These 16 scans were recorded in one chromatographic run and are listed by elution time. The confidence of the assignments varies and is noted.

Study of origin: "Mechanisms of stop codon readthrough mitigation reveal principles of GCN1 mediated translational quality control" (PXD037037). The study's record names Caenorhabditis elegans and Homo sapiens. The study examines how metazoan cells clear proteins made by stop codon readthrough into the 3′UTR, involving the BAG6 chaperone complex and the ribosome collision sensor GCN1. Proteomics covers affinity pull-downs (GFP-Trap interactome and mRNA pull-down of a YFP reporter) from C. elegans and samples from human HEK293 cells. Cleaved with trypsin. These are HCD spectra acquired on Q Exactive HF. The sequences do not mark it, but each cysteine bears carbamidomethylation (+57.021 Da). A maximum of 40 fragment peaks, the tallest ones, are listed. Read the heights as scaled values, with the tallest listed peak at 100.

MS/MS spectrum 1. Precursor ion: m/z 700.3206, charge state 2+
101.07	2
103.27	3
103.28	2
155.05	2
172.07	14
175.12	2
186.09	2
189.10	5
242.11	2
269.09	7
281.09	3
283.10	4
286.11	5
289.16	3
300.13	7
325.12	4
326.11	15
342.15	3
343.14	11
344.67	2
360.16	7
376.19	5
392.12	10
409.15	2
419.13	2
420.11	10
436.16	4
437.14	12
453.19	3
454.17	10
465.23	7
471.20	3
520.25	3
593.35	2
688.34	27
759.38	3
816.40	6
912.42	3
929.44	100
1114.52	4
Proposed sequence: GNNGQP[+15.9949]GAP[+15.9949]AQSGGR 75%
Fragment matches:
ion	m/z
immonium Q	101.07
b2-NH3	155.05
b2	172.07
y1	175.12
int GQ	186.09
int QP[+15.9949]	242.11
b3-NH3	269.09
b3	286.11
y3	289.16
int NGQ	300.13
b4-H2O	325.12
b4-NH3	326.11
b4	343.14
y7++	344.67
y4	376.19
b5-H2O	453.19
b5-NH3	454.17
y10++	465.23
b5	471.20
y11-H2O++	520.25
y7	688.34
y8	759.38
y9	816.40
y10-NH3	912.42
y10	929.44
y12	1114.52

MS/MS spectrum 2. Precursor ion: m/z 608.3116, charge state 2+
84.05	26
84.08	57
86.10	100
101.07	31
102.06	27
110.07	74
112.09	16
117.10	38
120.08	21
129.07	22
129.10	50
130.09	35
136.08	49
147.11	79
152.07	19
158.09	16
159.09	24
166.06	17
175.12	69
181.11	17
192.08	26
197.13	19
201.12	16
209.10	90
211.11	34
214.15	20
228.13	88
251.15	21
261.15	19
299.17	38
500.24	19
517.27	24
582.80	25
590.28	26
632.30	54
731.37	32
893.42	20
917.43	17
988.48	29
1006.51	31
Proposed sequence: VQAWVN[+0.9840]QQGGK 98%
Molecular formula: C53H82N16O17
Residues the ladder does not order: V1-Q2
Fragment matches:
ion	m/z
immonium Q-NH3	84.05
immonium K-NH3	84.08
immonium Q	101.07
y1-H2O	129.10
y1-NH3	130.09
y1	147.11
immonium W	159.09
b2-NH3	211.11
b2	228.13
y3	261.15
b3	299.17
y5-NH3	500.24
y5	517.27
y6	632.30
y7	731.37
y9	988.48

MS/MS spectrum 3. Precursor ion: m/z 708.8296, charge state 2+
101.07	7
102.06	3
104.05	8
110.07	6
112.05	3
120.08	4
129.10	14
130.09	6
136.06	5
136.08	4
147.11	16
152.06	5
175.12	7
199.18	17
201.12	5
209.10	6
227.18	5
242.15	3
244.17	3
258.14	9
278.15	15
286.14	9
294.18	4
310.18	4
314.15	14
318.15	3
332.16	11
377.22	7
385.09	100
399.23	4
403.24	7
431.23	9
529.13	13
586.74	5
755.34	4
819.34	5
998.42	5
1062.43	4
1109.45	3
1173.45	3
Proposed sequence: IIQNEGM[+31.9898]SAM[+15.9949]FK 40%
Fragment matches:
ion	m/z
immonium Q	101.07
immonium E	102.06
immonium M	104.05
immonium F	120.08
y1-H2O	129.10
y1-NH3	130.09
y1	147.11
a2	199.18
b2	227.18
y2	294.18
y3-CH4SO	377.22
y10-H2O++	586.74
y7-CH4SO	755.34
y7	819.34
y9-CH4SO	998.42
y9	1062.43
y10-NH3	1173.45

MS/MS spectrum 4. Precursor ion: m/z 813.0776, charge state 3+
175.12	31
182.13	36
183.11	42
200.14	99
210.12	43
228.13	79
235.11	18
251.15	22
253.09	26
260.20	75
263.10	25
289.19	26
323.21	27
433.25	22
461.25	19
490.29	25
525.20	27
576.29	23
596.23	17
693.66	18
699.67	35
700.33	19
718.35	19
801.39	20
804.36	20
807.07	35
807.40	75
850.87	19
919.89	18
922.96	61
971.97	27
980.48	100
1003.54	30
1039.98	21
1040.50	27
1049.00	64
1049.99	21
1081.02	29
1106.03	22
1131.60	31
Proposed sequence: QVIHN[+0.9840]GEIYNHQELRDTELK 90%
Molecular formula: C105H165N31O36
Residues the ladder does not order: Q1-V2, G6-H11, E13-D16, T17-E18, L19-K20
Fragment matches:
ion	m/z
a2	200.14
b2-H2O	210.12
b2	228.13
int IH	251.15
int HN[+0.9840]	253.09
y2	260.20
b3-H2O	323.21
b4-NH3	461.25
y4	490.29
y17+++	699.67
prec-H2O+++	807.07
prec-NH3+++	807.40
y15++	922.96
y16-NH3++	971.97
y16++	980.48
y8	1003.54
y17++	1049.00
y9	1131.60

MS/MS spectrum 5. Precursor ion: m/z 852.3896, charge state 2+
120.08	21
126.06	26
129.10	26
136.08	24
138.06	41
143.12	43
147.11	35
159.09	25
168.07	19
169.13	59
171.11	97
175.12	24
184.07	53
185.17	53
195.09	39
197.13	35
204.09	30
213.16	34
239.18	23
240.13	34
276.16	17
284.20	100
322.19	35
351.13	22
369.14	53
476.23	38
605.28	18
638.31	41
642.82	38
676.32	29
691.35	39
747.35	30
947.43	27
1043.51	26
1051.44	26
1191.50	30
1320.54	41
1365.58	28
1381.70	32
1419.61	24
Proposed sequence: AAPVWQECSDDINAK 70%
Fragment matches:
ion	m/z
y1-H2O	129.10
y1	147.11
immonium W	159.09
b3	240.13
y9	1051.44
y11	1365.58

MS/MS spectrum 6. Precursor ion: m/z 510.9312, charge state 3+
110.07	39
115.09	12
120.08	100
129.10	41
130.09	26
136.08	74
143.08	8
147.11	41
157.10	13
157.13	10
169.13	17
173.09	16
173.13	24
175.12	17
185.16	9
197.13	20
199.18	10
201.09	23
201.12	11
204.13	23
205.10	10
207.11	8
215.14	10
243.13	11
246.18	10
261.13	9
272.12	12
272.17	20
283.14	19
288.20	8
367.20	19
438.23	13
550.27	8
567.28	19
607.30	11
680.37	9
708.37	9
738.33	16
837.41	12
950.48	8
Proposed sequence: AAGGHGVGMLIEAYGK 99%
Molecular formula: C67H107N19O20S
Residues the ladder does not order: G3-V7
Fragment matches:
ion	m/z
immonium H	110.07
a2	115.09
y1-H2O	129.10
y1-NH3	130.09
immonium Y	136.08
b2	143.08
y1	147.11
int GV	157.10
int EA-CO	173.09
int EA	201.09
y2	204.13
int IE-CO	215.14
int IE	243.13
y3	367.20
y4	438.23
b7	550.27
y5	567.28
b8	607.30
y6	680.37
b9	738.33

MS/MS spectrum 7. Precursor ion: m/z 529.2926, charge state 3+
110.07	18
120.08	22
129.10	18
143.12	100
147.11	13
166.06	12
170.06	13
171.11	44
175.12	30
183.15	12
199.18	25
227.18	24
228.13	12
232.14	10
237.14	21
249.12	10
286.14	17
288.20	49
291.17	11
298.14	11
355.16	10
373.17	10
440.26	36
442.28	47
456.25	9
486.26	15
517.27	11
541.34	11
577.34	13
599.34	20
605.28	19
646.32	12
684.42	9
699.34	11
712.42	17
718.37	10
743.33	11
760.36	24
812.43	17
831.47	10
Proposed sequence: KVEELLLNENDIR via the M+1 peak 99%
Molecular formula: C68H117N19O24
Residues the ladder does not order: K1-E4, N10-D11
Fragment matches:
ion	m/z
y1	175.12
y2	288.20
b5-H2O++	291.17
b4	486.26
y4	517.27
b5	599.34
y5	646.32
b6	712.42
y6-NH3	743.33
y6	760.36

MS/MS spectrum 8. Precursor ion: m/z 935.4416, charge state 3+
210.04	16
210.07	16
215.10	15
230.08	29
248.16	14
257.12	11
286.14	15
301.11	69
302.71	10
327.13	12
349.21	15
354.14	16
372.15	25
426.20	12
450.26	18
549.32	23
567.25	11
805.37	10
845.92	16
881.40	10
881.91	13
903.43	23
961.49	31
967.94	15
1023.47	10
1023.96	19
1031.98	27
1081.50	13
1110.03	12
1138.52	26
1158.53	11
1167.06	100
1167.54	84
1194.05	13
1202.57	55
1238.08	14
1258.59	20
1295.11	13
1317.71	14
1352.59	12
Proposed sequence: VN[+0.9840]GGAAGGGVQEDEEDRVTPWEVTTTK via the M+1 peak 90%
Molecular formula: C117H183N33O47
Residues the ladder does not order: V1-N2, E14-D16, R17-T19, P20-E22, T26-K27
Fragment matches:
ion	m/z
b2	215.10
int N[+0.9840]GG	230.08
y2	248.16
int GGAA	257.12
int N[+0.9840]GGA	301.11
y3	349.21
y4	450.26
y5	549.32
b8-H2O	567.25
y14++	845.92
y15++	903.43
y8	961.49
y16++	967.94
y17-NH3++	1023.47
y17++	1031.98
y18++	1081.50
y19++	1110.03
y20++	1138.52
y21-NH3++	1158.53
y21++	1167.06
y22-NH3++	1194.05
y22++	1202.57
y23++	1238.08
y25++	1295.11
y11	1317.71

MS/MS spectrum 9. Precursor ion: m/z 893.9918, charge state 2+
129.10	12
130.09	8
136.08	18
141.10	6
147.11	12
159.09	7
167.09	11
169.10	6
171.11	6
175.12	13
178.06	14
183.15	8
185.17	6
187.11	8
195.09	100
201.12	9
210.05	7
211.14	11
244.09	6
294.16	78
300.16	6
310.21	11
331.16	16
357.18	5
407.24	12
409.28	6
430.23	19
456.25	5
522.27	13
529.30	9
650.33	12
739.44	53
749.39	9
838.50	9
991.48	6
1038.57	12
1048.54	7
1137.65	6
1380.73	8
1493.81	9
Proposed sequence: GHVIDQVAEVPLVVSD[-18.0106]K 80% / GHVIDQVAEVPLVVS[-18.0106]DK 5%
The peaks do not settle the modification site.
Fragment matches under the best match:
ion	m/z
y1-H2O	129.10
y1-NH3	130.09
y1	147.11
a2	167.09
int VS-H2O	169.10
int VA	171.11
int PL-CO	183.15
int VS	187.11
b2	195.09
int PL	211.14
int DQ	244.09
b3	294.16
int VAE	300.16
int VPL	310.21
y3	331.16
int IDQ	357.18
b4	407.24
int VPLV	409.28
y4	430.23
int VIDQ	456.25
b5	522.27
y5	529.30
b6	650.33
y7	739.44
b7	749.39
y8	838.50
y10	1038.57
b10	1048.54
y11	1137.65
y13	1380.73
y14	1493.81

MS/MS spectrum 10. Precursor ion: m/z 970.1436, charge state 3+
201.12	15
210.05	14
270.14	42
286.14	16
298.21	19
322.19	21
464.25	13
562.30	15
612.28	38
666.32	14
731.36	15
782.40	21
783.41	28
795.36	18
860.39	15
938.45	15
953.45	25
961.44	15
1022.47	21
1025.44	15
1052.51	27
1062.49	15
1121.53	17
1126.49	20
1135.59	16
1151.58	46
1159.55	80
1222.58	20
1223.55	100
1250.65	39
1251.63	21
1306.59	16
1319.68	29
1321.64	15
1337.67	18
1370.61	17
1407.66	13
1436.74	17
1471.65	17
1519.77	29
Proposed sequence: VVVYANHPDGVVSVTFPTTEESDM[+15.9949]AVK via the M+1 peak 99%
Molecular formula: C128H199N31O44S
Residues the ladder does not order: Y4-H7, P8-G10, T19-E20, S22-D23, M24-K27
Fragment matches:
ion	m/z
int VT	201.12
b3	298.21
y4	464.25
y11++	612.28
y6	666.32
y7-CH4SO	731.36
b7	783.41
y7	795.36
y9-CH4SO	961.44
y9	1025.44
b10	1052.51
y10-CH4SO	1062.49
y10	1126.49
b11	1151.58
y11-CH4SO	1159.55
b23++	1222.58
y11	1223.55
b12	1250.65
b13-H2O	1319.68
b13	1337.67
y12	1370.61
y13-CH4SO	1407.66
b14	1436.74
y13	1471.65
b15-H2O	1519.77

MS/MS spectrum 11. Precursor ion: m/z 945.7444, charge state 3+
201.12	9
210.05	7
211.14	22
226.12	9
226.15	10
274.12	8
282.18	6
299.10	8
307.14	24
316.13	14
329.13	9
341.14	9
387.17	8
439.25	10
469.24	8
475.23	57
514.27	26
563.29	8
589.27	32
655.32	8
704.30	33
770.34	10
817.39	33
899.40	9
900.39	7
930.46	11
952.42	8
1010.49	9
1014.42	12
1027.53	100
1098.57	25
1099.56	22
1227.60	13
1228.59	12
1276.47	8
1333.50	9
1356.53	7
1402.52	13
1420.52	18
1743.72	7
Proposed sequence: KPQDWDEDM[+15.9949]DGSWEAPLIDNPACK via the M+2 peak 99%
Molecular formula: C121H177N31O44S2
Residues the ladder does not order: K1-P2, Q3-D4, M9-D10, P21-A22, C23-K24
Fragment matches:
ion	m/z
int PL	211.14
b4-H2O++	226.12
b2	226.15
int SW	274.12
int APL	282.18
y2	307.14
int WE	316.13
int PAC	329.13
int PQD	341.14
int WEA	387.17
int PLID	439.25
b4	469.24
y4	475.23
y9++	514.27
y5	589.27
b5	655.32
y6	704.30
b6	770.34
y7	817.39
b7	899.40
y8	930.46
y9-NH3	1010.49
b8	1014.42
y9	1027.53
y10	1098.57
y11	1227.60
b10	1276.47
b11	1333.50
b12-CH4SO	1356.53
b12-H2O	1402.52
b12	1420.52

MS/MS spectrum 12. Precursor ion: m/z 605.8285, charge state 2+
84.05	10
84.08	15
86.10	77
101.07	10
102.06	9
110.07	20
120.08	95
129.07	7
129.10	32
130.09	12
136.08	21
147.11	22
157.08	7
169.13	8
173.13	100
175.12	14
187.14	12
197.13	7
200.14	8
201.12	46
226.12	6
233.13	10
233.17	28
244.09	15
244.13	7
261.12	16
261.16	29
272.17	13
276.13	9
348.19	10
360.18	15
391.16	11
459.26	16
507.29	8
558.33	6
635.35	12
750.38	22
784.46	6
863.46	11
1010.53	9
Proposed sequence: SIFLDGAFVNK 99%
Molecular formula: C57H87N13O16
Residues the ladder does not order: S1-I2, G6-A7, F8-V9
Fragment matches:
ion	m/z
immonium K-NH3	84.08
immonium L/I	86.10
int GA-CO	101.07
immonium F	120.08
int GA	129.07
y1-H2O	129.10
y1-NH3	130.09
y1	147.11
a2	173.13
b2	201.12
int DGA	244.09
y2-NH3	244.13
y2	261.16
int GAF	276.13
b3	348.19
int DGAF	391.16
y4	507.29
y6	635.35
y7	750.38
y8	863.46
y9	1010.53

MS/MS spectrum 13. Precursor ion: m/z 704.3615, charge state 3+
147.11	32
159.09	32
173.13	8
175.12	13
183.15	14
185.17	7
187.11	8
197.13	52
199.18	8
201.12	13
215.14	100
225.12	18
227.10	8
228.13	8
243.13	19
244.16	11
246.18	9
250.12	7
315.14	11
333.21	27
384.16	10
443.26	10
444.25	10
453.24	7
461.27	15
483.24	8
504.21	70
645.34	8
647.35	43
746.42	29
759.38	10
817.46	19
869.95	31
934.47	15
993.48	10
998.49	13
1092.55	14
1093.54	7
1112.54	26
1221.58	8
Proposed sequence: EIEPYRLDNYAVWQSVK via the M+1 peak 99%
Molecular formula: C97H144N24O29
Residues the ladder does not order: E1-I2, P4-Y10
Fragment matches:
ion	m/z
y1	147.11
immonium W	159.09
int SV	187.11
a2	215.14
b2-H2O	225.12
int EP	227.10
b2	243.13
y2	246.18
y3	333.21
y4-H2O	443.26
y4-NH3	444.25
y4	461.27
int PYRLD	645.34
y5	647.35
y6	746.42
int PYRLDN	759.38
y7	817.46
y14++	869.95
y15++	934.47
b8-H2O	998.49
b9-H2O	1112.54

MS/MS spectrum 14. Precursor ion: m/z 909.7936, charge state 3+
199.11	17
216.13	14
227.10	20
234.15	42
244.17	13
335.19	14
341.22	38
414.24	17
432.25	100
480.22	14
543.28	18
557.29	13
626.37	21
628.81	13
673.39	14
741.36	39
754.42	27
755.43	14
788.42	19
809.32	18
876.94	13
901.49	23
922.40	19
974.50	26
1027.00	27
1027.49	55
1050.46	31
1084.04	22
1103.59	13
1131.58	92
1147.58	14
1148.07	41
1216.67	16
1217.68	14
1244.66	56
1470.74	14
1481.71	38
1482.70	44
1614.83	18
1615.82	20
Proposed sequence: DRLLQAGFTELPESGHWDIQPTSK via the M+2 peak 99%
Molecular formula: C121H185N33O39
Residues the ladder does not order: D1-Q5, A6-G7, T9-E10, P12-G15, I19-Q20, S23-K24
Fragment matches:
ion	m/z
int PT	199.11
y2-H2O	216.13
int PE	227.10
y2	234.15
y3	335.19
y4-H2O	414.24
y4	432.25
y5-NH3	543.28
b10-H2O++	557.29
b5	626.37
y6	673.39
y13++	741.36
b7	754.42
y7	788.42
b8	901.49
y8	974.50
b18++	1027.00
b18++ isotope	1027.49
a10	1103.59
b10	1131.58
b20++	1147.58
a11	1216.67
b11	1244.66
y13	1481.71
y13 isotope	1482.70
b15	1614.83

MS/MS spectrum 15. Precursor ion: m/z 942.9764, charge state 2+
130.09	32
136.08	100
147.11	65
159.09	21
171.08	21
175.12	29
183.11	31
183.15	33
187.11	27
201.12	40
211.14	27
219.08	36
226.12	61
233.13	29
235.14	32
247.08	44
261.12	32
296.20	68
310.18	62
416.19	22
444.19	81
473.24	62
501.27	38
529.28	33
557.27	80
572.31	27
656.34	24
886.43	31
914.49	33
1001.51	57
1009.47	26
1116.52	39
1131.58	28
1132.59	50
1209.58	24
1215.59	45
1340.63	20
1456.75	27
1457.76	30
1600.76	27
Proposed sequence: GIIPYMSIYDTQQQAR via the M+1 peak 75%
Fragment matches:
ion	m/z
immonium Y	136.08
y1	175.12
y8	1009.47
y10	1209.58
y11	1340.63
y13	1600.76

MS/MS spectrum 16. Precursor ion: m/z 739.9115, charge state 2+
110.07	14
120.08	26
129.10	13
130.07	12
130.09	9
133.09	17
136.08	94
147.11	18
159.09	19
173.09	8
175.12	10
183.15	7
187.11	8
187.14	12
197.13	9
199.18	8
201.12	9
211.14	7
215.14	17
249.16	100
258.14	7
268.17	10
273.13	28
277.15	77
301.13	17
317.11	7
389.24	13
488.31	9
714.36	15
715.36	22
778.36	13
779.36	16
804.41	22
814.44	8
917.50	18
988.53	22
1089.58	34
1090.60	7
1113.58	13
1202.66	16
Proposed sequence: YLITALSNDVLEK 99%
Molecular formula: C67H111N15O22
Residues the ladder does not order: Y1-L2, S7-D9, L11-E12
Fragment matches:
ion	m/z
y1-H2O	129.10
y1-NH3	130.09
immonium Y	136.08
y1	147.11
int TA	173.09
int IT-CO	187.14
int IT-H2O	197.13
int LS	201.12
int IT	215.14
a2	249.16
y2-H2O	258.14
b2	277.15
int SND	317.11
y3	389.24
y4	488.31
y7	804.41
y8	917.50
y9	988.53
y10	1089.58
b10	1090.60
y11	1202.66